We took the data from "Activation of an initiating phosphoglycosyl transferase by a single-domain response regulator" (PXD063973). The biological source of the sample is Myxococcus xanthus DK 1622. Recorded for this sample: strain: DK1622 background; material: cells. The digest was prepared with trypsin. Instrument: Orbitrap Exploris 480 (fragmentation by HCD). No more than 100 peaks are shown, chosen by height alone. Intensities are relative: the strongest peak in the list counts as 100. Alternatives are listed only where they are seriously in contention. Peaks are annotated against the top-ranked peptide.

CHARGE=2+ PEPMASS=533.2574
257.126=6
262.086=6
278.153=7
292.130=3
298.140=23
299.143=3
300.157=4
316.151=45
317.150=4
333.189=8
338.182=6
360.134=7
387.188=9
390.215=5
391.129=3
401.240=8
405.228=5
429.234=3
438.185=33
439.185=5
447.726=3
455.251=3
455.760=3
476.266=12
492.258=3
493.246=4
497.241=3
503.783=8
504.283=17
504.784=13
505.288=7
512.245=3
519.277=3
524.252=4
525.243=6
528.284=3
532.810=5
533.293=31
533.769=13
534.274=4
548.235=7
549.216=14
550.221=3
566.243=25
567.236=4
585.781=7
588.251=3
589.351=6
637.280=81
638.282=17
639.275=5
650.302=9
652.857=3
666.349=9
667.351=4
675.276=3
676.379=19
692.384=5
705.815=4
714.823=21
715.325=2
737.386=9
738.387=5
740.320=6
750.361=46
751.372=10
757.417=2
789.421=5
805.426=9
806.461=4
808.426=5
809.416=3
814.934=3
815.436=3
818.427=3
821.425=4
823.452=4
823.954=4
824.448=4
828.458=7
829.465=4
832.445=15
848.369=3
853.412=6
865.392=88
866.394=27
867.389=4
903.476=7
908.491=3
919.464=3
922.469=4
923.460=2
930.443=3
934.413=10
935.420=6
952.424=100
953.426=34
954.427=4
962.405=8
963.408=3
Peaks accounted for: 278.15 is y2, 298.14 is b3-18, 299.14 is b3-18 M+1, 300.16 is int(DLA), 316.15 is b3, 360.13 is int(AQC[Carbamidomethyl]), 387.19 is int(SDLA), 401.24 is a4, 429.23 is b4, 438.19 is y3, 439.19 is y3 M+1, 524.25 is parent-18(2+), 548.24 is y4-18, 549.22 is y4-17, 550.22 is y4-17 M+1, 566.24 is y4, 637.28 is y5, 638.28 is y5 M+1, 750.36 is y6, 848.37 is y7-17, 865.39 is y7, 866.39 is y7 M+1, 934.41 is y8-18, 935.42 is y8-18 M+1, 952.42 is y8, 953.43 is y8 M+1, 954.43 is y8 M+2
Top candidate: LSDLAQC[Carbamidomethyl]MK, very strong
Modifications: carbamidomethylation on C7 | Precursor error: +0.7 ppm | Observed mass: 1064.500 Da | Residues whose order the peaks leave open: M8-K9
Probably co-isolated: AANAAFSVEGK [z=2] - 257.13 is b3, 519.28 is y5, 666.35 is y6, 737.39 is y7, 808.43 is y8, 922.47 is y9